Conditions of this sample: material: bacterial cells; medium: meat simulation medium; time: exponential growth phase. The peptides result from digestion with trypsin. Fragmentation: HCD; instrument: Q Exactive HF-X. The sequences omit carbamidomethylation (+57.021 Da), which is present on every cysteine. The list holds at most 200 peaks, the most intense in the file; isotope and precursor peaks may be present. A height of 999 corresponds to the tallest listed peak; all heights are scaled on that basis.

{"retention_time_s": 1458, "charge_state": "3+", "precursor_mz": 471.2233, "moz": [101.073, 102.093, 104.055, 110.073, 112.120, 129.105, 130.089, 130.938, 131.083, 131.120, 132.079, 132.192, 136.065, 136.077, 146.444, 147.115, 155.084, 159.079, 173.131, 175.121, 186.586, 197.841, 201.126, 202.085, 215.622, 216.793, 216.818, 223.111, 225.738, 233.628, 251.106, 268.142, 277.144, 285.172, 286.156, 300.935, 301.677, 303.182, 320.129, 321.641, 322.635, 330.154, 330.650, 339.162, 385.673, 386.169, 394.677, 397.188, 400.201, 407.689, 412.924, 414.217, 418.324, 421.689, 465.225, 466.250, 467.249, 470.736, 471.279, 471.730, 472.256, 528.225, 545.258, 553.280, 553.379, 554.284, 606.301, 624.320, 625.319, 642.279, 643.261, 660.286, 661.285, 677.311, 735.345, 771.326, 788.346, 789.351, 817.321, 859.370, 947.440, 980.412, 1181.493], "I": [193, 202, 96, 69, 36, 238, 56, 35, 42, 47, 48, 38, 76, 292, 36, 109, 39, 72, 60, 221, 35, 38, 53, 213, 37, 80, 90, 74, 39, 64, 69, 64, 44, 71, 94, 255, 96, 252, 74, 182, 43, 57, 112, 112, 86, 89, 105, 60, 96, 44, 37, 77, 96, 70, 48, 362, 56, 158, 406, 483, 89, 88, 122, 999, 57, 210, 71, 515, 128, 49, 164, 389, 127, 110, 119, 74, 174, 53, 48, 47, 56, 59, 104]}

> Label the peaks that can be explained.
175.12 y1 +R
303.18 y2 +Q
466.25 y3 +Y
233.63 y3 2+
553.28 y4 +S
277.14 y4 2+
624.32 y5 +A
285.17 b2 +QR
414.22 b3 +E
545.26 b4 +M
660.29 b5 +D
330.65 b5 2+
788.35 b6 +Q
394.68 b6 2+
286.16 y2-NH3
268.14 b2-NH3
397.19 b3-NH3
528.23 b4-NH3
642.28 b5-H2O
643.26 b5-NH3
321.64 b5-H2O 2+
771.33 b6-NH3
385.67 b6-H2O 2+
101.07 a1
465.23 precursor-H2O 3+
131.08 AS-CO internal
159.08 AS internal
223.11 SY-CO internal
251.11 SY internal
104.06 Imm-M
136.08 Imm-Y
554.28 y4 isotope
625.32 y5 isotope
661.29 b5 isotope
789.35 b6 isotope

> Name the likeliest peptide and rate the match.
QREMDQASYQR - 99%

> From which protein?
phosphomevalonate kinase (RAK27_09905, A0AAW9K455, Carnobacterium maltaromaticum), residues 237 to 247.

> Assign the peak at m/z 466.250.
Ion: y3. m/z: 466.250. Corresponds to the last 3 residues (YQR), charge 1+.

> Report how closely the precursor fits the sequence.
+12.1 ppm, based on a calculated m/z of 471.2176.